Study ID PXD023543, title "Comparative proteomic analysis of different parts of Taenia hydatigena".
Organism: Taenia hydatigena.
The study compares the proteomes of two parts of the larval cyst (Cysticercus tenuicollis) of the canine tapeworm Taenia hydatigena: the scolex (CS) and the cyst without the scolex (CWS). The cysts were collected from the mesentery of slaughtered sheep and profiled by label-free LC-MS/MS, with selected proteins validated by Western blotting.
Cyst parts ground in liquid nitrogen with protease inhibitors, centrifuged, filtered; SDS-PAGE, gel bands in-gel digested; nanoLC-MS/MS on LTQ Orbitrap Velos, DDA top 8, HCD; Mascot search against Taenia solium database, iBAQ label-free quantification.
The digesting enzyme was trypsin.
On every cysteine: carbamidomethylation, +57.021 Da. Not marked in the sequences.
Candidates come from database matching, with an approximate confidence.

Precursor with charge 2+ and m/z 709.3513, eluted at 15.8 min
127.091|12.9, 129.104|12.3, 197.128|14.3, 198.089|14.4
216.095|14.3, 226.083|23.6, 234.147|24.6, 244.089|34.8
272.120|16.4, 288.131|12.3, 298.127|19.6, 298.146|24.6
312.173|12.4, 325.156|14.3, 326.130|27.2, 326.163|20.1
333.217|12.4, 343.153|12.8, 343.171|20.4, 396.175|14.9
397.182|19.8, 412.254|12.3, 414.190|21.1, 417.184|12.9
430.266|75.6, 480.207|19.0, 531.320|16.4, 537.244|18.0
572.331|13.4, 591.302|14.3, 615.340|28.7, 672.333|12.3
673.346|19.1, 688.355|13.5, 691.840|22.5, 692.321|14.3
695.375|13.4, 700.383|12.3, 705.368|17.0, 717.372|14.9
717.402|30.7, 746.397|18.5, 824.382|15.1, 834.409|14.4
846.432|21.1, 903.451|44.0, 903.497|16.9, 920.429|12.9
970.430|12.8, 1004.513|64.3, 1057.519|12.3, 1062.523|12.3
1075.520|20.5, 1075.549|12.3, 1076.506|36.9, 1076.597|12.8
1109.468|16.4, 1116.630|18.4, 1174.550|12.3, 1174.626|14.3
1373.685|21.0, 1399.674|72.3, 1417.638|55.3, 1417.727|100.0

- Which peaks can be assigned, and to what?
  234.147 (y2 +SK) | 333.217 (y3 +V) | 430.266 (y4 +P) | 531.320 (y5 +T) | 717.402 (y6 +W) | 846.432 (y7 +E) | 903.451 (y8 +G) | 1004.513 (y9 +T) | 1075.549 (y10 +A) | 1174.626 (y11 +V) | 244.089 (b2 +QD) | 414.190 (b4 +VA) | 129.104 (y1-H2O) | 412.254 (y4-H2O) | 700.383 (y6-NH3) | 1057.519 (y10-H2O) | 226.083 (b2-H2O) | 325.156 (b3-H2O) | 326.130 (b3-NH3) | 397.182 (b4-NH3) | 970.430 (b9-H2O) | 216.095 (a2)

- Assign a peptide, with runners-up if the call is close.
  1. QDVATGEWTPVSK (prob. 0.99)